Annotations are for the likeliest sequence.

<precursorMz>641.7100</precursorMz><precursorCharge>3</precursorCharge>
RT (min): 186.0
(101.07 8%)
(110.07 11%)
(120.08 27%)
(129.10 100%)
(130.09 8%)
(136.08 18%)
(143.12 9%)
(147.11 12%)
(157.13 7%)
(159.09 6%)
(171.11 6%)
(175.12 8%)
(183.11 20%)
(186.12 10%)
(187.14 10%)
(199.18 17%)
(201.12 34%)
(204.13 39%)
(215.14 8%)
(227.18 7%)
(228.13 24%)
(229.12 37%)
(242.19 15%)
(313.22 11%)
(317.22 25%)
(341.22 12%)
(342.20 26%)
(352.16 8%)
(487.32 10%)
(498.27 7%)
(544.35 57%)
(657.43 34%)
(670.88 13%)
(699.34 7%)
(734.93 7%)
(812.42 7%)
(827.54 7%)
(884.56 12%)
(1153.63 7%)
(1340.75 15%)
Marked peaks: 129.10 y1-H2O; 130.09 y1-NH3; 143.12 internal GL-CO; 147.11 y1; 171.11 internal GL; 186.12 y2-H2O; 199.18 internal IL-CO; 201.12 a2; 204.13 y2; 227.18 internal IL; 228.13 internal GGL; 229.12 b2; 242.19 internal LK; 317.22 y3; 341.22 internal GGLL; 342.20 b3; 487.32 y5; 544.35 y6; 657.43 y7; 670.88 y16²⁺; 734.93 y17²⁺; 827.54 y9; 884.56 y10; 1153.63 b13; 1340.75 y16
Best match: LDILKPGGGTSGGLLGGLLGK
Reliability: 0.90
Next best: -
Formula: C86H151N23O26
Theoretical neutral mass: 1922.1201 Da
Organism: Homo sapiens
Neutral mass: 1922.108 Da
Order not fixed by the main ion series: L1-D2, P6-S11, G17-L18

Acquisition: Sample from Homo sapiens. Sample details: material: peripheral blood mononuclear cells; treatment: inflammatory stimulation plus dexamethasone; extract: cytoplasmic proteins. Acquired with HCD fragmentation.